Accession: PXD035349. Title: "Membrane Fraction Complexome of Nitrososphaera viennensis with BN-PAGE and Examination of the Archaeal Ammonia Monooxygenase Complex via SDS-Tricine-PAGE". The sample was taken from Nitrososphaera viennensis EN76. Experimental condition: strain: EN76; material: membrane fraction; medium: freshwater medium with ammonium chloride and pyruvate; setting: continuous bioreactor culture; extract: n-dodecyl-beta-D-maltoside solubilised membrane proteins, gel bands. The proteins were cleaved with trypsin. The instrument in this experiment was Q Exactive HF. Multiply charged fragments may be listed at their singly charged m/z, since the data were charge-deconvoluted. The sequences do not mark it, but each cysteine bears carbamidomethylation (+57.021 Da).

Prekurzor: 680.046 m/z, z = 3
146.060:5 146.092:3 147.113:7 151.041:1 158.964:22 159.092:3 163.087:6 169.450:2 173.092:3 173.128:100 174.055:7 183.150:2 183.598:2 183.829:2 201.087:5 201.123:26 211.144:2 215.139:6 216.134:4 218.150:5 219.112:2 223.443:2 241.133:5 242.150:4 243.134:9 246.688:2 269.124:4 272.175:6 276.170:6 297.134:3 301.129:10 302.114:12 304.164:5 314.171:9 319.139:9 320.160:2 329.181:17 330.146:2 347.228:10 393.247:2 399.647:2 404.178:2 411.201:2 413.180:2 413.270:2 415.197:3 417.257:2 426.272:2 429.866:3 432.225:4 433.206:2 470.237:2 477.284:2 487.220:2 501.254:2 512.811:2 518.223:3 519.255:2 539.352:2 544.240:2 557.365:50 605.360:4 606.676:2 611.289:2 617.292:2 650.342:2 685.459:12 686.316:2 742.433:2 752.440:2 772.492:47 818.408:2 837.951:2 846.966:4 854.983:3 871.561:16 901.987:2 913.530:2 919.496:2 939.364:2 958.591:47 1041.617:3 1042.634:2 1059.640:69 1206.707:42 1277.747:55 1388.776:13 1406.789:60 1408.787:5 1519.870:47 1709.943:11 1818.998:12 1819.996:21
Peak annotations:
147.11 y1+
347.23 y3+
557.37 y5+
685.46 y6+
772.49 y7+
871.56 y8+
958.59 y9+
1059.64 y10+
1206.71 y11+
1277.75 y12+
1406.79 y13+
1519.87 y14+
1709.94 y15+
919.50 y16++
201.12 b2+
329.18 b3+
519.26 b4+
539.35 y5-H2O+
1388.78 y13-H2O+
846.97 y15-NH3++
1820.00 y16-H2O+
173.13 a2+
173.09 int(EA-CO)
183.15 int(PL-CO)
201.09 int(EA)
211.14 int(PL)
215.14 int(LE-CO)
216.13 int(SK)
219.11 int(AF)
242.15 int(LQ)
243.13 int(LE)
276.17 int(W(+3.99)L-CO)
304.16 int(W(+3.99)L)
314.17 int(LEA)
319.14 int(QW(+3.99))
320.16 int(AFT)
415.20 int(W(+3.99)LE-H2O)
426.27 int(SKPL)
432.23 int(LQW(+3.99))
433.21 int(W(+3.99)LE)
159.09 imm(W)
Proposed sequence: SLQW(+3.99)LEAFTSVSKPLSLK
Conf.: probable, 90%
Modified residues: oxidation to kynurenine on W4; Calculated mass: 2037.1146 Da; Intensity explained: 81%; Bond coverage: 14 of 17; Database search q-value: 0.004; Source protein: Uncharacterized protein (NVIE_027290, A0A060HPE4); Protein's organism: Nitrososphaera viennensis; Order taken from the database: S1-L2, P14-L15, S16-L17